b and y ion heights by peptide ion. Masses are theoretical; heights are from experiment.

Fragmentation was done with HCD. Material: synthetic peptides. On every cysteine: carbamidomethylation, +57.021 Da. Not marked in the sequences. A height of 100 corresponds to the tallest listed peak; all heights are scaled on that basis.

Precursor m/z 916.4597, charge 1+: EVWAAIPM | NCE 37
150.058; 1 <y1>
229.118; 23 <b2>
247.111; 52 <y2>
360.195; 2 <y3>
415.198; 75 <b3>
486.235; 100 <b4>
557.272; 34 <b5>
670.356; 5 <b6>

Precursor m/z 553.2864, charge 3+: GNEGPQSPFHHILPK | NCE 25
147.113; 10 <y1>
172.072; 34 <b2>
244.166; 33 <y2>
301.114; 13 <b3>
357.250; 6 <y3>
358.136; 5 <b4>
494.790; 15 <y8(2+)>
538.306; 25 <y9(2+)>
602.335; 7 <y10(2+)>
650.862; 80 <y11(2+)>
679.372; 100 <y12(2+)>
743.894; 43 <y13(2+)>

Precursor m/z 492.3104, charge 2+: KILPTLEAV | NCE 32
118.086; 99 <y1>
189.123; 100 <y2>
242.186; 6 <b2>
277.189; 1 <b5(2+)>
318.166; 4 <y3>
333.731; 1 <b6(2+)>
355.270; 56 <b3>
398.252; 3 <b7(2+)>
431.250; 3 <y4>
452.323; 2 <b4>
532.298; 1 <y5>
553.371; 38 <b5>
629.350; 27 <y6>
666.455; 63 <b6>
742.435; 3 <y7>
795.497; 82 <b7>
866.535; 30 <b8>

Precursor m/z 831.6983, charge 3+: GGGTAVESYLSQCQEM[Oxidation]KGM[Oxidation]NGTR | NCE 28
115.050; 1 <b2>
172.072; 3 <b3>
175.119; 3 <y1>
273.119; 11 <b4>
326.148; 34 <y6(2+)>
344.156; 21 <b5>
443.225; 14 <b6>
572.267; 6 <b7>
651.288; 6 <y6>
672.279; 4 <y11(2+)>
736.308; 5 <y12(2+)>
779.824; 27 <y13(2+)>
822.363; 9 <b9>
836.366; 27 <y14(2+)>
917.898; 24 <y15(2+)>
935.447; 3 <b10>
961.414; 60 <y16(2+)>
1025.935; 100 <y17(2+)>
1075.469; 59 <y18(2+)>
1110.988; 28 <y19(2+)>
1558.641; 3 <y13>

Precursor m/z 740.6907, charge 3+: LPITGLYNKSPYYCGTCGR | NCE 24
175.119; 2 <y1>
211.144; 52 <b2>
232.140; 2 <y2>
324.228; 20 <b3>
355.639; 6 <y6(2+)>
392.171; 3 <y3>
425.276; 15 <b4>
437.171; 9 <y7(2+)>
482.297; 10 <b5>
493.219; 3 <y4>
500.795; 1 <b9(2+)>
544.311; 11 <b10(2+)>
550.240; 27 <y5>
567.229; 49 <y9(2+)>
592.837; 4 <b11(2+)>
595.381; 10 <b6>
610.745; 16 <y10(2+)>
674.369; 9 <b12(2+)>
674.792; 6 <y11(2+)>
710.271; 37 <y6>
731.814; 14 <y12(2+)>
755.901; 8 <b13(2+)>
758.445; 6 <b7>
813.345; 35 <y13(2+)>
835.916; 5 <b14(2+)>
864.427; 1 <b15(2+)>
869.887; 16 <y14(2+)>
872.488; 4 <b8>
873.334; 28 <y7>
898.398; 59 <y15(2+)>
948.922; 100 <y16(2+)>
1000.583; 6 <b9>
1005.464; 50 <y17(2+)>
1036.397; 7 <y8>
1053.990; 14 <y18(2+)>
1087.615; 10 <b10>
1133.450; 35 <y9>
1220.482; 13 <y10>
1347.731; 2 <b12>
1348.577; 1 <y11>
1462.620; 1 <y12>
1510.794; 1 <b13>

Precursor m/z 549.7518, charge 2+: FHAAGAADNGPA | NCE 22
187.108; 100 <y2>
244.129; 33 <y3>
285.135; 9 <b2>
356.172; 6 <b3>
358.172; 5 <y4>
427.209; 7 <b4>
456.702; 14 <b10(2+)>
473.199; 8 <y5>
505.228; 21 <b11(2+)>
544.236; 8 <y6>
555.267; 21 <b6>
626.305; 17 <b7>
741.331; 18 <b8>
855.374; 25 <b9>
912.396; 78 <b10>

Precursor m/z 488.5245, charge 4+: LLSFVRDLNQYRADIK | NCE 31
147.113; 35 <y1>
227.175; 13 <b2>
260.197; 100 <y2>
314.207; 1 <b3>
375.224; 1 <y3>
446.261; 1 <y4>
464.585; 1 <y11(3+)>
497.607; 1 <y12(3+)>
546.630; 4 <y13(3+)>
560.809; 3 <y9(2+)>
575.641; 92 <y14(3+)>
602.362; 1 <y5>
613.336; 43 <y15(3+)>
618.323; 1 <y10(2+)>
745.907; 4 <y12(2+)>
765.425; 2 <y6>
819.442; 4 <y13(2+)>
846.447; 6 <b14(2+)>
862.958; 5 <y14(2+)>
893.484; 1 <y7>

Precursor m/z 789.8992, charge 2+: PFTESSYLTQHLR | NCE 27
175.119; 27 <y1>
245.128; 79 <b2>
288.203; 22 <y2>
346.176; 53 <b3>
425.262; 37 <y3>
475.219; 42 <b4>
552.793; 4 <y9(2+)>
553.320; 36 <y4>
562.251; 21 <b5>
617.315; 8 <y10(2+)>
649.283; 10 <b6>
654.368; 84 <y5>
667.839; 83 <y11(2+)>
741.373; 54 <y12(2+)>
767.452; 69 <y6>
812.346; 11 <b7>
925.430; 13 <b8>
930.516; 61 <y7>
1017.548; 74 <y8>
1026.478; 7 <b9>
1104.580; 99 <y9>
1233.622; 53 <y10>
1291.595; 8 <b11>
1334.670; 100 <y11>
1404.679; 9 <b12>
1481.738; 13 <y12>